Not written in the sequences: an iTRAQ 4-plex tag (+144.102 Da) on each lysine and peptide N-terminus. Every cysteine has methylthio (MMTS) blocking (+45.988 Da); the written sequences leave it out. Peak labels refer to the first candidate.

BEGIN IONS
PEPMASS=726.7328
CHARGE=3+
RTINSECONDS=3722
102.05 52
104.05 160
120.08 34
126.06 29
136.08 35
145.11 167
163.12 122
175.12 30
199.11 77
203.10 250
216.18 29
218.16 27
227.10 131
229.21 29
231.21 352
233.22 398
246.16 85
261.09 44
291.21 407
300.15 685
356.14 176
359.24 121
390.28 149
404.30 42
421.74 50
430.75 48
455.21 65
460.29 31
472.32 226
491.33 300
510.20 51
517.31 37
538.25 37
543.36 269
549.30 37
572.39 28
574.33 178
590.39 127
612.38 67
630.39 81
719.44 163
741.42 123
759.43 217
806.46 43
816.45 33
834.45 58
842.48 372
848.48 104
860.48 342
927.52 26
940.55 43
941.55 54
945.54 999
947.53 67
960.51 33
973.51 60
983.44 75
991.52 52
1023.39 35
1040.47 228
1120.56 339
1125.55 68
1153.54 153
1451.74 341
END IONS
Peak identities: y1 (291.21), y2 (390.28), y3 (491.33), y4 (590.39), y5 (719.44), y6 (848.48), y7 (945.54), b1 (246.16), b2 (359.24), b3 (472.32), b4 (543.36), b5 (630.39), b6 (759.43), b7 (860.48), b8 (991.52), b9 (1120.56), y7-H2O (927.52), b5-H2O (612.38), b6-H2O (741.42), b7-H2O (842.48), b8-H2O (973.51), a1 (218.16), int PE-CO (199.11), int PE (227.10), int ME (261.09), int PEE (356.14), int PEEV (455.21), immonium E (102.05), immonium M (104.05), tag ion (145.11)
Proposed sequence: TILASETMEIPEEVTVK
P(correct): 0.99
PTMs: only the fixed ones; Theoretical neutral mass: 2177.1745 Da; Precursor mass error: +1.0 ppm; Bond coverage: 16 of 16; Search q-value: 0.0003; Measured neutral mass: 2177.177 Da

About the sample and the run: Organisms in this study: Triticum aestivum and Triticum turgidum subsp. durum. Recorded for this sample: material: wholemeal flour (grain); extract: total extractable protein (50% 1-propanol, Tris-HCl, DTT), tryptic peptides; itraq mix: control cultivar (114, 116) and ATI-silenced line (115, 117). Peptides were generated by digestion with trypsin. Recorded on Q Exactive HF.